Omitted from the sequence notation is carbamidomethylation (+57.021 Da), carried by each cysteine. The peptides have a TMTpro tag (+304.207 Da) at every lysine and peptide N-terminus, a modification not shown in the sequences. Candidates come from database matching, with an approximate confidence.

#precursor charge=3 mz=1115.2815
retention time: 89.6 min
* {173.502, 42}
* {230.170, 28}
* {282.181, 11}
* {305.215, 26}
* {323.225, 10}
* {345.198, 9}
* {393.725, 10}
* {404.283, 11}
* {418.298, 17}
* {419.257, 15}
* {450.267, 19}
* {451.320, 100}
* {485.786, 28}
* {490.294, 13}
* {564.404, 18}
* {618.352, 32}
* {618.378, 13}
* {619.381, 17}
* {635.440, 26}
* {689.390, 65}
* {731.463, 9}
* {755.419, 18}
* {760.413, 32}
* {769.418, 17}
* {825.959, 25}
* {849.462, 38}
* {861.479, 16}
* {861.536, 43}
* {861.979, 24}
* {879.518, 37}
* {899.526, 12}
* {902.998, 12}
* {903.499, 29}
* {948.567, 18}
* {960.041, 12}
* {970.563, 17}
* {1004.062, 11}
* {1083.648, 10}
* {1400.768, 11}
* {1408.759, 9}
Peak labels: y_1 (451.320), y_2 (564.404), y_3 (635.440), y_5 (861.536), y_6 (948.567), y_11 (1408.759), b_1 (419.257), b_2 (490.294), b_3 (618.352), b_4 (689.390), b_6 (899.526), b_7 (970.563), b_8 (1083.648), b_11 (1400.768), b_12^2 (769.418), b_13^2 (825.959), b_14^2 (861.479), b_17^2 (1004.062), b_12-18^2 (760.413), b_15-18^2 (902.998), internal-APL (282.181), cleaved tag (305.215), b_14^2 13C (861.979)
Interpretation: NAQAPLALTESHLATLASSSQSPEAIK
Confidence in the match: 99%
Also possible: none close
Precursor error: -1.6 ppm; Share of listed intensity explained: 62%; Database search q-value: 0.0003; Measured neutral mass: 3342.823 Da; Order not shown by the fragments: P5-L6, T9-S11, T15-L16, S18-Q21, P23-E24

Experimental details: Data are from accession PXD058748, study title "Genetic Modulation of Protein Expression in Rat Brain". Sampled organism(s): Rattus norvegicus. Sample details: material: whole brain. Digestion was done with trypsin. Note that the data were acquired on Orbitrap Fusion with HCD fragmentation.